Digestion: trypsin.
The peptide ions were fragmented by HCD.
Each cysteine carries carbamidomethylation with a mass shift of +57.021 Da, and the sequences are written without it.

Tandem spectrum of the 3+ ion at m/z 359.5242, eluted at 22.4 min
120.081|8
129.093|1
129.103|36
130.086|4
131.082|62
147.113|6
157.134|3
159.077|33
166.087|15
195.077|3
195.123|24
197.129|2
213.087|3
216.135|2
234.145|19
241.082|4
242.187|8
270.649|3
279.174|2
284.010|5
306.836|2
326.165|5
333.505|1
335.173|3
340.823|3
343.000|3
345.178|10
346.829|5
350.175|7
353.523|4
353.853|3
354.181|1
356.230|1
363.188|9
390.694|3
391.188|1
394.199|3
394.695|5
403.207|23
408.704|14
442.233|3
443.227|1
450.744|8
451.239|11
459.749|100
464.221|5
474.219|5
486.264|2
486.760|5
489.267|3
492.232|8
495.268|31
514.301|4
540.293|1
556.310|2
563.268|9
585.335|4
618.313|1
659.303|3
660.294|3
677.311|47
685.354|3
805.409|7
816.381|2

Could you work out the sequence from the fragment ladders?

Precursor neutral mass is 1075.551 Da (m/z 359.5242, charge state 3+).

y series read C-terminus first; origin at water plus a proton (19.018):
y1 147.113: +128.095 = K
y2 234.145: +87.032 = S
y3 363.188: +129.043 = E
y4 492.232: +129.044 = E
y5 563.268: +71.036 = A
y6 677.311: +114.043 = N
y7 805.409: +128.098 = K
Final y -> MH+: 271.15 = a stretch of undetermined residues

b-ion series, N-terminus onward, starting at 1.007 (a proton):
b2 159.077: +158.070 = a gap that fits A + S, or G + T (order open)
b? 514.301: +355.224 = a stretch of undetermined residues
b? 585.335: +71.034 = A

Between the cleavages of b 159.077 and y 805.409, by the precursor mass: 113.08 = L/I

The steps fix [gap 158.070]LKNAEESK, where a mass stands for residues that they leave open. Read L as L or I.

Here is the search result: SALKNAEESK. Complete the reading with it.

158.070: SA, 158.069 by calculation
Calculated mass 1075.551 Da; observed 1075.551 Da.

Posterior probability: 0.99
Peaks accounted for:
147.113 → y1
234.145 → y2
363.188 → y3
492.232 → y4
563.268 → y5
677.311 → y6
805.409 → y7
403.207 → y7++
459.749 → y8++
306.836 → y8+++
495.268 → y9++
159.077 → b2
514.301 → b5
585.335 → b6
129.103 → y1-H2O
130.086 → y1-NH3
216.135 → y2-H2O
345.178 → y3-H2O
474.219 → y4-H2O
659.303 → y6-H2O
394.199 → y7-H2O++
394.695 → y7-NH3++
450.744 → y8-H2O++
451.239 → y8-NH3++
486.264 → y9-H2O++
486.760 → y9-NH3++
131.082 → a2
353.523 → parent-H2O+++
353.853 → parent-NH3+++
242.187 → int. LK
356.230 → int. LKN
443.227 → int. KNAE